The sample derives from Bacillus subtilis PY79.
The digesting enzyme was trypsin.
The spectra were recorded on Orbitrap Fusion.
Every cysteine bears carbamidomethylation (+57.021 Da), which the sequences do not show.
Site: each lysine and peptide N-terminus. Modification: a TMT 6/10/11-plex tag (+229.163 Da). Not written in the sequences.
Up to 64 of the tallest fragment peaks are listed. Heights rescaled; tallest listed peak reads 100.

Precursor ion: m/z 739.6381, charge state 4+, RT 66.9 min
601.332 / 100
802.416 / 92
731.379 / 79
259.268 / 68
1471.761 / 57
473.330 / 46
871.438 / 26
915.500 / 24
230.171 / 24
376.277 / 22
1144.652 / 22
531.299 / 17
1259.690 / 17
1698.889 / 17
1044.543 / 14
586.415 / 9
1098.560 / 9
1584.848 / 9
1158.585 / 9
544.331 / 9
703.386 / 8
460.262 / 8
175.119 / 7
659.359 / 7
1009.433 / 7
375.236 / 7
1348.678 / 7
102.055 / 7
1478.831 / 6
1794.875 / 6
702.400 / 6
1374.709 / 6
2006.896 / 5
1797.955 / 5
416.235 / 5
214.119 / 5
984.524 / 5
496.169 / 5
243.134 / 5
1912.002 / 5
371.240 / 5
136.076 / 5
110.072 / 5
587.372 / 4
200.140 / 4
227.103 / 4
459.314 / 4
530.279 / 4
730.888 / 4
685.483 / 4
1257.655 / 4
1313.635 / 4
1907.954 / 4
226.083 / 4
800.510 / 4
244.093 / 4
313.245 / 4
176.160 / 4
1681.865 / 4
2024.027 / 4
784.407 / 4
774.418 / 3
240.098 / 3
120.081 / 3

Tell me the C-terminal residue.
That is arginine (R).

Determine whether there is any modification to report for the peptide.
No reportable modification.

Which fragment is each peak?
601.332: y5, 802.416: b6, 731.379: b5, 1471.761: y11, 871.438: internal PDDAKD, 915.500: b7, 230.171: whole tag, 1144.652: y8, 531.299: b3, 1259.690: y9, 1698.889: y13, 1044.543: b8, 1584.848: y12, 1158.585: b9, 544.331: internal DAK, 703.386: a5, 460.262: b2, 175.119: y1, 659.359: internal DDAK, 375.236: y3, 102.055: immonium E, 1794.875: b15-NH3, 1374.709: y10, 1797.955: y14, 214.119: internal NV, 243.134: internal LE, 1912.002: y15, 227.103: internal PE, 1257.655: b10, 226.083: internal EN-H2O, 244.093: internal EN, 1681.865: y13-NH3, 2024.027: y16-NH3, 784.407: b6-H2O, 774.418: a6

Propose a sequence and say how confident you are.
  TEAAEALENVNLPDDAKDPEISR	99%

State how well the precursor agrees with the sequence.
We calculate m/z 739.6382, so the error is -0.2 ppm.

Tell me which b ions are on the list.
b2, b3, b5, b6, b7, b8, b9 and b10.

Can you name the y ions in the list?
y1, y3, y5, y8, y9, y10, y11, y12, y13, y14 and y15.